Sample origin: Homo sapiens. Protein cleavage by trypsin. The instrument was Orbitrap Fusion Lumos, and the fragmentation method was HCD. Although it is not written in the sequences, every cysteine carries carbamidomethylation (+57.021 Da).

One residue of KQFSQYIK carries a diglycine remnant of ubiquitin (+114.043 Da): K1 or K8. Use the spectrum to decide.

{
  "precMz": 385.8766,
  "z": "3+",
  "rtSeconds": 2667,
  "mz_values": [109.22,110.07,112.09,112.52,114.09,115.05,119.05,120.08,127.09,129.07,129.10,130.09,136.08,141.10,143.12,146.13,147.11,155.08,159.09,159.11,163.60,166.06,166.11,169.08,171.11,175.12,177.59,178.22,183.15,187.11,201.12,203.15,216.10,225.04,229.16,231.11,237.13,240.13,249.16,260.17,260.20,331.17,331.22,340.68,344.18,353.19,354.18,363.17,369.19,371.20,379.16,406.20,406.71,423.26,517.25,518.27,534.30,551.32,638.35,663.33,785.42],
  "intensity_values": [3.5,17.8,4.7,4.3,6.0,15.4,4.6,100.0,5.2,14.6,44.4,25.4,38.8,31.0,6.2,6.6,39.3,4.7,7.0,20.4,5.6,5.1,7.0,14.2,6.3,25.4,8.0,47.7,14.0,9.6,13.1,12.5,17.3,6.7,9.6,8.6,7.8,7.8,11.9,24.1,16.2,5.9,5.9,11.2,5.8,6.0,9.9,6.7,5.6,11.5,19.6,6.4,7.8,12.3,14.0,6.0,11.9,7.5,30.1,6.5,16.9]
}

Site: K1. Peptide: K[GG]QFSQYIK. K1 fits y1 at 147.11, y5 at 638.35 and y6 at 785.42; the alternative, K8, fails to.

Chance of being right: 0.99
Interpreted peaks: 120.08 = immonium F; 129.10 = y1-H2O; 130.09 = y1-NH3; 136.08 = immonium Y; 147.11 = y1; 177.59 = b2-NH3^2+; 260.20 = y2; 353.19 = b2-H2O; 354.18 = b2-NH3; 363.17 = int(QFS); 371.20 = b2; 379.16 = int(SQY); 423.26 = y3; 518.27 = b3; 534.30 = y4-NH3; 551.32 = y4; 638.35 = y5; 785.42 = y6